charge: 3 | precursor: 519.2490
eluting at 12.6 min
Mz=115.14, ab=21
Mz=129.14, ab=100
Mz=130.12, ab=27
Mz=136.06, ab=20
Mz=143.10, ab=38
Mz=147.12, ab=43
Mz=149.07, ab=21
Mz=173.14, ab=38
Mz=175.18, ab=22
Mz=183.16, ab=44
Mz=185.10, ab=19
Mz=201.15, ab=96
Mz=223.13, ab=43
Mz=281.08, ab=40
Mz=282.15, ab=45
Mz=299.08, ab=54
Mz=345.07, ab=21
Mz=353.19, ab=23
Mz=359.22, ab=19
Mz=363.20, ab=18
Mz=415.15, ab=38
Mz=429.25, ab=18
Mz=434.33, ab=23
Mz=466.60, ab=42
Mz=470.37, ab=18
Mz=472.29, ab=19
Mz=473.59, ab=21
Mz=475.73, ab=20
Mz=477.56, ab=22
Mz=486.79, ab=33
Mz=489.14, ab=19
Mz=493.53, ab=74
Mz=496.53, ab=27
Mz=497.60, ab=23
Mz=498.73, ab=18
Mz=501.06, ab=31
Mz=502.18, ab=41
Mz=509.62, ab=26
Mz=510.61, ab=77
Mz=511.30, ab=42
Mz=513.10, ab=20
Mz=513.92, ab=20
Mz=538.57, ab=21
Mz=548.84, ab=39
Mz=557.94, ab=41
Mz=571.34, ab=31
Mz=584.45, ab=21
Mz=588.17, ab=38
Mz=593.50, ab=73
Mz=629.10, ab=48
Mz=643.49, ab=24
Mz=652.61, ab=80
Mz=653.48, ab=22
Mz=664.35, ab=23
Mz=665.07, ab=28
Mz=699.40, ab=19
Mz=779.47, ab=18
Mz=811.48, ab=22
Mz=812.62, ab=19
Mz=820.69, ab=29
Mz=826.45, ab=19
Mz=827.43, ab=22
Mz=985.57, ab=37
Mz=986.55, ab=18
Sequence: EVAAAESAQQHASEK 99%
Precursor mass error: -1.4 ppm; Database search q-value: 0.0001; Protein's organism: Exaiptasia diaphana; Observed mass: 1554.725 Da; Order not shown by the fragments: E1-V2, E6-A8, Q10-H11, S13-E14
Matched peaks:
147.12 y1 +K
363.20 y3 +SE
434.33 y4 +A
699.40 y6 +QH
827.43 y7 +Q
557.94 y10²⁺ +ESA
593.50 y11²⁺ +A
629.10 y12²⁺ +A
664.35 y13²⁺ +A
429.25 b9²⁺
129.14 y1-H2O
353.19 b4-H2O
201.15 a2
493.53 y9²⁺ or b10²⁺
571.34 y5 or b6
985.57 y9 or b10

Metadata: The sample analysed here came from Exaiptasia diaphana. Proteins were cut into peptides with trypsin. How were the spectra acquired? On Orbitrap Fusion Lumos, using HCD. Fragment m/z values are accurate only to about 0.5.